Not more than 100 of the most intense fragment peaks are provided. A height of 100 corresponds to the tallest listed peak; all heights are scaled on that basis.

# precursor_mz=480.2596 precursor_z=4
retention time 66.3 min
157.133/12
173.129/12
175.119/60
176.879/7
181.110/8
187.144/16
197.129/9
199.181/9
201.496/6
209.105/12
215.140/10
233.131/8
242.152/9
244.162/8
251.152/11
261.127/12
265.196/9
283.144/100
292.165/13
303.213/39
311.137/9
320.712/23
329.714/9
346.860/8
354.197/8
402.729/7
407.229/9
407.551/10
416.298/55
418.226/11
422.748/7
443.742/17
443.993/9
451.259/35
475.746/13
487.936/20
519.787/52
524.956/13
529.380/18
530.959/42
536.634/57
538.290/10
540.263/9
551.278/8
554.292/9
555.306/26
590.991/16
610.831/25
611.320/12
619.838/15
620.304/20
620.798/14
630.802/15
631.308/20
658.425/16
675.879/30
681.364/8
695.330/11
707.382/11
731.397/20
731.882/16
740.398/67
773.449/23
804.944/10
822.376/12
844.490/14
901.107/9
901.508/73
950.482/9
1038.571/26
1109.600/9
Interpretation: FYKELQAHGADELLKR 99%
PTMs: none
Monoisotopic mass: 1917.0108 Da
Error: -0.8 ppm
Explained intensity: 68%
Cleavages seen: 15 of 15
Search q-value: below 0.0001
From protein: Actin-related protein 2/3 complex subunit 2 (Arpc2, Q9CVB6)
Residues: 63-78
Species: Mus musculus
Precursor neutral mass: 1917.009 Da
Order taken from the database: none
Interpreted peaks:
175.12	y1+
303.21	y2+
416.30	y3+
529.38	y4+
265.20	y4++
658.43	y5+
329.71	y5++
773.45	y6+
844.49	y7+
422.75	y7++
901.51	y8+
451.26	y8++
1038.57	y9+
519.79	y9++
346.86	y9+++
1109.60	y10+
555.31	y10++
675.88	y12++
740.40	y13++
536.63	y14+++
402.73	y14++++
590.99	y15+++
311.14	b2+
681.36	b5+
630.80	b11++
695.33	b12++
320.71	y5-H2O++
610.83	y11-NH3++
731.40	y13-H2O++
731.88	y13-NH3++
283.14	a2+
242.15	int. LQ
292.17	int. YK
631.31	b11++ 13C

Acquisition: Sample organism: Mus musculus. Digestion: trypsin. Acquisition: HCD on Orbitrap Exploris 480.